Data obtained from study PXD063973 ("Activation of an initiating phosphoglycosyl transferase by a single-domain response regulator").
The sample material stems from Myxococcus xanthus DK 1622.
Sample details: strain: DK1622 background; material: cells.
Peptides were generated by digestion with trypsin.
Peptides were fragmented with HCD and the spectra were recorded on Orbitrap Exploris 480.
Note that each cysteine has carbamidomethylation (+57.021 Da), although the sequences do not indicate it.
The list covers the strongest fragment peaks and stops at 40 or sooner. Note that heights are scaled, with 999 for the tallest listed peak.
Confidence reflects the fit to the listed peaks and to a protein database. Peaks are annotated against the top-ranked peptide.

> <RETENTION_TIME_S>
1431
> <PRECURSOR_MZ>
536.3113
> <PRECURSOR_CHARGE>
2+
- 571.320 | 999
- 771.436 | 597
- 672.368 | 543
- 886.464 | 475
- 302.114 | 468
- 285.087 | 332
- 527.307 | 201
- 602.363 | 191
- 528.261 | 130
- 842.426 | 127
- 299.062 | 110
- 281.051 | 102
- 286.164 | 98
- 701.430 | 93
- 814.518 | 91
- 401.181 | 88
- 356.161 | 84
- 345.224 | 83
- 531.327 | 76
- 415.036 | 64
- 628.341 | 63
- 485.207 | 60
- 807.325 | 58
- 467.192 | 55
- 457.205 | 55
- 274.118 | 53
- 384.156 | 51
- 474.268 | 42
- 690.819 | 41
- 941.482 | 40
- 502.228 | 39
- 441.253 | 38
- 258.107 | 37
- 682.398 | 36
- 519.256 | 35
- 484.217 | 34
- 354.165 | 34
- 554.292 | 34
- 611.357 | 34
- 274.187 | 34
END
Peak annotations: 531.327 = y5; 602.363 = y6; 701.430 = y7; 814.518 = y8; 258.107 = b2; 354.165 = b3-NH3; 527.307 = parent-H2O²⁺
Top candidate: QELVAALTAR
P(correct): 0.90
Formula: C46H82N14O15; Theoretical neutral mass: 1070.6084 Da; Explained intensity: 12%; Protein: Ribose 5-phosphate isomerase B (rpiB, Q1D344); Protein positions: 16-25; Precursor neutral mass: 1070.608 Da; Order not shown by the fragments: Q1-E2, A6-R10
Probably mixed in: WDVTPEIGR [z=2] - 302.114 = b2; 345.224 = y3; 401.181 = b3; 474.268 = y4; 502.228 = b4; 571.320 = y5; 672.368 = y6; 771.436 = y7; 886.464 = y8